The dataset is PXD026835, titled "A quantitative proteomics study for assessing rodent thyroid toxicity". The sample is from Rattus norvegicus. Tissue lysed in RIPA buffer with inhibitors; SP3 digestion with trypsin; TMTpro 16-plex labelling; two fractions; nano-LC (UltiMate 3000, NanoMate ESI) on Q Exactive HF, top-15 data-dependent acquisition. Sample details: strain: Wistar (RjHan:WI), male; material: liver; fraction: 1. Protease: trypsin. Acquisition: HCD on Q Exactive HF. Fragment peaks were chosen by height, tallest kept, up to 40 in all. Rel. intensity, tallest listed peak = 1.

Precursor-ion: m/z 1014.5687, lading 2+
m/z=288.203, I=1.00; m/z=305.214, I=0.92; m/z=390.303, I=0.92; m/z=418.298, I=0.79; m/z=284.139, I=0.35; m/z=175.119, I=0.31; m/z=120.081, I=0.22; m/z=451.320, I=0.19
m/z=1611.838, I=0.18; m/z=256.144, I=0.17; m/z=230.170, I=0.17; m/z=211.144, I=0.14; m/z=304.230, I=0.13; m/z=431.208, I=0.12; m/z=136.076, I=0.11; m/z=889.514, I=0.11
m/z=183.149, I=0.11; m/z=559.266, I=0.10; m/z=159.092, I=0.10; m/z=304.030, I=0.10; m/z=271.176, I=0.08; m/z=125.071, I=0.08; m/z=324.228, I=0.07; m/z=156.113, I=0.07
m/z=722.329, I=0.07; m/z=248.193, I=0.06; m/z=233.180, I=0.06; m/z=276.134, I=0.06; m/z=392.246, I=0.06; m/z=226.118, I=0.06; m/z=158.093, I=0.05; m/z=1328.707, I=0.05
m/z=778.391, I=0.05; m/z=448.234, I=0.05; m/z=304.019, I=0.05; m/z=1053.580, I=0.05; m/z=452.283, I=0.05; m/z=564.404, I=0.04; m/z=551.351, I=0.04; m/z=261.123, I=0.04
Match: (+304.21)-IPWFQYPIIYDIR (fairly high)
Elemental formula: C95[13C]7H147N19[15N]2O22; Calculated mass: 2027.1205 Da; Precursor error: +1.2 ppm; Matched intensity: 79%; Bond coverage: 4 of 12; Organism: Rattus norvegicus; Measured neutral mass: 2027.123 Da; Stretches of unproven order: P2-Y6, P7-D11
Fragment matches:
m/z=288.203, I=1.00 y2; m/z=305.214, I=0.92 whole tag; m/z=390.303, I=0.92 a1; m/z=418.298, I=0.79 b1; m/z=284.139, I=0.35 internal PW; m/z=175.119, I=0.31 y1; m/z=120.081, I=0.22 immonium F; m/z=451.320, I=0.19 ?
m/z=1611.838, I=0.18 ?; m/z=256.144, I=0.17 internal PW-CO; m/z=230.170, I=0.17 ?; m/z=211.144, I=0.14 internal PI; m/z=304.230, I=0.13 ?; m/z=431.208, I=0.12 internal PWF; m/z=136.076, I=0.11 immonium Y; m/z=889.514, I=0.11 y7
m/z=183.149, I=0.11 internal PI-CO; m/z=559.266, I=0.10 internal PWFQ; m/z=159.092, I=0.10 immonium W; m/z=304.030, I=0.10 ?; m/z=271.176, I=0.08 y2-NH3; m/z=125.071, I=0.08 ?; m/z=324.228, I=0.07 internal PII; m/z=156.113, I=0.07 ?
m/z=722.329, I=0.07 internal PWFQY; m/z=248.193, I=0.06 ?; m/z=233.180, I=0.06 ?; m/z=276.134, I=0.06 internal FQ; m/z=392.246, I=0.06 ?; m/z=226.118, I=0.06 ?; m/z=158.093, I=0.05 y1-NH3; m/z=1328.707, I=0.05 ?
m/z=778.391, I=0.05 ?; m/z=448.234, I=0.05 ?; m/z=304.019, I=0.05 ?; m/z=1053.580, I=0.05 ?; m/z=452.283, I=0.05 ?; m/z=564.404, I=0.04 ?; m/z=551.351, I=0.04 ?; m/z=261.123, I=0.04 internal YP